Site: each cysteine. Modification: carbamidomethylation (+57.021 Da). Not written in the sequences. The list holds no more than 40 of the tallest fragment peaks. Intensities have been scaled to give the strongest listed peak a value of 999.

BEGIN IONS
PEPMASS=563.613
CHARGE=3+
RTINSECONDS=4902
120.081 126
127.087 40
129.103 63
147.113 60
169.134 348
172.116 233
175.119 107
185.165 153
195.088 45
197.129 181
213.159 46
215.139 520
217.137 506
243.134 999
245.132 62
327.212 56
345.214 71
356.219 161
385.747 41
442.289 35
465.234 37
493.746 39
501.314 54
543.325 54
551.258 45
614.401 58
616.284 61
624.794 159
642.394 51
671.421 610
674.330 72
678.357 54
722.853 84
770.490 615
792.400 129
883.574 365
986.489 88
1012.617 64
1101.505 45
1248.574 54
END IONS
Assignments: 175.119 y1 | 678.357 y5 | 792.400 y6 | 465.234 y7²⁺ | 986.489 y8 | 493.746 y8²⁺ | 1101.505 y9 | 551.258 y9²⁺ | 1248.574 y10 | 624.794 y10²⁺ | 674.330 y11²⁺ | 722.853 y12²⁺ | 245.132 b2 | 616.284 y10-NH3²⁺ | 217.137 a2 | 120.081 immonium F
Candidate: MIPVFDGHNDFLQR [very high]
Mods: none; Calculated monoisotopic mass: 1687.8141 Da; Explained intensity: 25%; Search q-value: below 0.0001

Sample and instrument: Sample: Paracoccus denitrificans PD1222. Digest: trypsin. The instrument was Q Exactive.